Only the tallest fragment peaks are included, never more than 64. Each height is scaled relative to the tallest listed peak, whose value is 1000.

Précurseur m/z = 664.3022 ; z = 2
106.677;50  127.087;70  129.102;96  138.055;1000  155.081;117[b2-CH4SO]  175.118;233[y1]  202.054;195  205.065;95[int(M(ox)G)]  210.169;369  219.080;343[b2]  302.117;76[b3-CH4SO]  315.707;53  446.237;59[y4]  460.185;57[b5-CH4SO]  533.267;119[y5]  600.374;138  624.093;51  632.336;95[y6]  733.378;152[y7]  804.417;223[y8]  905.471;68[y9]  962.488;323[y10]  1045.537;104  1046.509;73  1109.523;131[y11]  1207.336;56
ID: AM(ox)M(ox)GTATVSGVDR (0.99)
Modifications: oxidation on M2 and oxidation on M3; Calculated mass: 1326.5908 Da; Matched intensity: 48%; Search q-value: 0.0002; Measured neutral mass: 1326.590 Da; Order not shown by the fragments: A1-M2, G10-D12

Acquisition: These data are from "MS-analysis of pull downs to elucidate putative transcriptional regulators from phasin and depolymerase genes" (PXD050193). Species: Cupriavidus necator H16. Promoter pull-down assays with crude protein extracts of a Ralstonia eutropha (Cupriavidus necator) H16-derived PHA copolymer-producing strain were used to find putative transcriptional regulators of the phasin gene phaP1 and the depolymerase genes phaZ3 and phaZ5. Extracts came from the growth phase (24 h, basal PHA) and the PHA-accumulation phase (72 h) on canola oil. The proteins underwent trypsin digestion. Tandem mass spectra were obtained on Q Exactive HF. Fragment m/z values are singly charged equivalents where a charge could be assigned, and as recorded otherwise.